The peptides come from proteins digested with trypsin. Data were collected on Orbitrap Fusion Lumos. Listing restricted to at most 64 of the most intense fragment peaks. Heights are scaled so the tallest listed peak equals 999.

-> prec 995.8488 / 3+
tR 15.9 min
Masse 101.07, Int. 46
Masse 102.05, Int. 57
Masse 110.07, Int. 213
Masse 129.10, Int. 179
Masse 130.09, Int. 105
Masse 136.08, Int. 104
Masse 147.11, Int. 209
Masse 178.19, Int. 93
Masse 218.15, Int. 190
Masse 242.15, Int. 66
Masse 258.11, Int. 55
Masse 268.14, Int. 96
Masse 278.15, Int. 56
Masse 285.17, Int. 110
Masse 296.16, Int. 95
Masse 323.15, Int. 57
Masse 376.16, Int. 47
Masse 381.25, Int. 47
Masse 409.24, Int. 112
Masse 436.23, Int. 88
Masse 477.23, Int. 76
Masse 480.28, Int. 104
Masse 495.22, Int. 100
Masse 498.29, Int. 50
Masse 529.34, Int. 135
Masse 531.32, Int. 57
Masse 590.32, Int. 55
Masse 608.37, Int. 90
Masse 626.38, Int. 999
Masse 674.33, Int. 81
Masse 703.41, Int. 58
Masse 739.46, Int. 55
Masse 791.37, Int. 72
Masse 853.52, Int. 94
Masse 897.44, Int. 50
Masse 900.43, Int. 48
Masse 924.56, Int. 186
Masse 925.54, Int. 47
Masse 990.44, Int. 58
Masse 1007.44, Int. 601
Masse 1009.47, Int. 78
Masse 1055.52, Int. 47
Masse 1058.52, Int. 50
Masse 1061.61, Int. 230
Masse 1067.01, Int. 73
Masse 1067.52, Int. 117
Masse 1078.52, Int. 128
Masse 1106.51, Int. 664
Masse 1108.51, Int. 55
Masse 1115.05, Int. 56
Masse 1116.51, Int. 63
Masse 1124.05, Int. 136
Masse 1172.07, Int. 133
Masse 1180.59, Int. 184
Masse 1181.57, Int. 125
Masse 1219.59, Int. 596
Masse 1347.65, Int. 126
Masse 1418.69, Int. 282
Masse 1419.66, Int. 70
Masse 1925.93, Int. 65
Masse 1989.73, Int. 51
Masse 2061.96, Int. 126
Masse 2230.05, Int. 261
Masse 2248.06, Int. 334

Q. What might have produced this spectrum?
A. QRPMFMSEVIQAYETLHANLPPTLAK
Confidence: very strong, 99%
Alternative assignments: none

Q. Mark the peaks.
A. 101.07 [a1]; 102.05 [imm. E]; 110.07 [imm. H]; 129.10 [y1-H2O]; 130.09 [y1-NH3]; 136.08 [imm. Y]; 147.11 [y1]; 218.15 [y2]; 242.15 [internal-IQ]; 268.14 [b2-NH3]; 278.15 [internal-PPT-H2O]; 285.17 [b2]; 296.16 [internal-PPT]; 323.15 [internal-HAN]; 409.24 [internal-LPPT]; 436.23 [internal-LHAN]; 480.28 [internal-PPTLA]; 495.22 [b8-H2O^2+]; 529.34 [y5]; 531.32 [y10^2+]; 608.37 [y6-H2O]; 626.38 [y6]; 674.33 [b11^2+]; 739.46 [y7]; 791.37 [b6]; 853.52 [y8]; 897.44 [b15-H2O^2+]; 924.56 [y9]; 990.44 [b8-NH3]; 1007.44 [b8]; 1058.52 [b18-NH3^2+]; 1061.61 [y10]; 1067.01 [b18^2+]; 1078.52 [a9]; 1106.51 [b9]; 1115.05 [b19-H2O^2+]; 1124.05 [b19^2+]; 1172.07 [b20-NH3^2+]; 1180.59 [b20^2+]; 1219.59 [b10]; 1347.65 [b11]; 1418.69 [b12]; 2061.96 [b17]; 2230.05 [b19-NH3]